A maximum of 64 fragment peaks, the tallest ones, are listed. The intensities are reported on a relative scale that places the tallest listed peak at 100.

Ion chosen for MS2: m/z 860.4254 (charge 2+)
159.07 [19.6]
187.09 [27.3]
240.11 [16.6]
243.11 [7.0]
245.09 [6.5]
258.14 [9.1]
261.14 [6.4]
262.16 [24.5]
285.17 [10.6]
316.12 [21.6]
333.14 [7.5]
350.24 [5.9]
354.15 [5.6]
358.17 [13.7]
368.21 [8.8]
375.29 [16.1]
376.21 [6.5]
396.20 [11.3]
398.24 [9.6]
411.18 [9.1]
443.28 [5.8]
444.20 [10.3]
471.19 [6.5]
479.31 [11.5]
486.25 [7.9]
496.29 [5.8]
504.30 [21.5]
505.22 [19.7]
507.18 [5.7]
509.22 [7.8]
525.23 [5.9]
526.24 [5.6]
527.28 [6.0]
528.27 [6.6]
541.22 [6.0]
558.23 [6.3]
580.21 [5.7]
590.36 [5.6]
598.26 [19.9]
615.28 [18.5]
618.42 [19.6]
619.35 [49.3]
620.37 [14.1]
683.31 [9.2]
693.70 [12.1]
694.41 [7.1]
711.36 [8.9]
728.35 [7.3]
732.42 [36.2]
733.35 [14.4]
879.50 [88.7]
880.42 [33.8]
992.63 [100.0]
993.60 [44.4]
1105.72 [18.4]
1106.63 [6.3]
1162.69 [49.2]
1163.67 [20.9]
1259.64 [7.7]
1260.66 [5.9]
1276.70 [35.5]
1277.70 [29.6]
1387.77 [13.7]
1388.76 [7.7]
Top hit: DAEQNGIIFIDEIDK (confidence 0.99)
Modifications: none
Monoisotopic mass: 1718.8363 Da
Share of listed intensity explained: 76%
Backbone bonds with an ion: 12 of 14
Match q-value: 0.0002
Precursor neutral mass: 1718.836 Da
Residues whose order the peaks leave open: D1-A2, D14-K15
Peak annotations: 159.07 [a2]; 187.09 [b2]; 245.09 [y2-NH3]; 262.16 [y2]; 316.12 [b3]; 358.17 [y3-NH3]; 375.29 [y3]; 444.20 [b4]; 486.25 [y4-H2O]; 504.30 [y4]; 541.22 [b5-NH3]; 558.23 [b5]; 598.26 [b6-NH3]; 615.28 [b6]; 619.35 [y5]; 620.37 [y5 M+1]; 711.36 [b7-NH3]; 728.35 [b7]; 732.42 [y6]; 733.35 [y6 M+1]; 879.50 [y7]; 880.42 [y7 M+1]; 992.63 [y8]; 993.60 [y8 M+1]; 1105.72 [y9]; 1106.63 [y9 M+1]; 1162.69 [y10]; 1163.67 [y10 M+1]; 1259.64 [y11-NH3]; 1260.66 [y11-NH3 M+1]; 1276.70 [y11]; 1277.70 [y11 M+1]; 1387.77 [y12-NH3]; 1388.76 [y12-NH3 M+1]

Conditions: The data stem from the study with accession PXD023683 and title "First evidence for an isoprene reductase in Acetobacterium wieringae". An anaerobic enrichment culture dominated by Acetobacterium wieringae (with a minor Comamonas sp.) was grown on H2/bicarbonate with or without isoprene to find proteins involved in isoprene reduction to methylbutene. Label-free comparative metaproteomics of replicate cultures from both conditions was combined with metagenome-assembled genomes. Conditions of this sample: organism: enrichment culture (Acetobacterium wieringae and Comamonas sp.); material: cells; medium: H2/bicarbonate minimal medium; treatment: no isoprene; time: 10 days. Proteolysis: trypsin. Tandem mass spectra were obtained on Orbitrap Fusion Lumos by means of HCD fragmentation. The fragment scans are low resolution (about ±0.5 m/z).